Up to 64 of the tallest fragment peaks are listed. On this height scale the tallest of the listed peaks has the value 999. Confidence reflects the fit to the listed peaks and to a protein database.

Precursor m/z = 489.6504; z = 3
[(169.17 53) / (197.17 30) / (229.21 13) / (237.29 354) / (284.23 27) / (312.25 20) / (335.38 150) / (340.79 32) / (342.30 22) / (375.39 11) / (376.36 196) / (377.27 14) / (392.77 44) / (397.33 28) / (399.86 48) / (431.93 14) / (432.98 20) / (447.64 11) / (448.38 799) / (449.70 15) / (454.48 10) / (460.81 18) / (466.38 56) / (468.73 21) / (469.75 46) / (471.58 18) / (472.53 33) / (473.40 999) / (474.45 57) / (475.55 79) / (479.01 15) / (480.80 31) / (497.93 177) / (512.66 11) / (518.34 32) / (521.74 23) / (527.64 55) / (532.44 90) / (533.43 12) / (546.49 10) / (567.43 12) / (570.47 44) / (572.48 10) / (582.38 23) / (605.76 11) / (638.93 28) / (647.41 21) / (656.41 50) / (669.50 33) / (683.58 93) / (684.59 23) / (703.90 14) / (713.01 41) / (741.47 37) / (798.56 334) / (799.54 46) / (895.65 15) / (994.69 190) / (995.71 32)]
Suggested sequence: [TMT6plex]-LQVLDPVPK[TMT6plex]
Chance of being right: 0.99
Modified residues: a TMT 6/10/11-plex tag on the N-terminus and a TMT 6/10/11-plex tag on K9; Elemental formula: C63[13C]8H121N13[15N]2O17; Monoisotopic mass: 1465.9274 Da; Precursor mass error: +1.3 ppm; Backbone bonds with an ion: 6 of 8; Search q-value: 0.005; From protein: CD48 antigen (CD48, P09326); Position in protein: 125-133
Peaks accounted for: 473.40 (y(2)), 448.38 (b(6) 2+), 237.29 (y(2) 2+), 798.56 (b(5)), 376.36 (y(1)), 994.69 (b(7)), 497.93 (b(7) 2+), 335.38 (y(4) 2+), 683.58 (b(4)), 474.45 (y(2) M+1), 399.86 (b(5) 2+), 799.54 (b(5) M+1), 392.77 (y(5) 2+), 570.47 (b(3)), 669.50 (y(4)), 995.71 (b(7) M+1), 684.59 (b(4) M+1), 342.30 (b(4) 2+), 895.65 (b(6)), 377.27 (y(1) M+1)

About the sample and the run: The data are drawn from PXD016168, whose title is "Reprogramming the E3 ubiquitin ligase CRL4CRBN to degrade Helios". The sample derives from Homo sapiens. The sample: run type: fraction series; strain: Jurkat; material: cells; health: T-cell acute lymphoblastic leukemia cell line; time: 4 hours; tmt channels: vehicle (DMSO) x3, ALV1 1 µM, ALV2 1 µM; fraction: 18. Digestion was done with trypsin. The fragmentation method was CID, and the measurements were made on Orbitrap Fusion Lumos. Expect fragment mass errors of up to 0.5 m/z.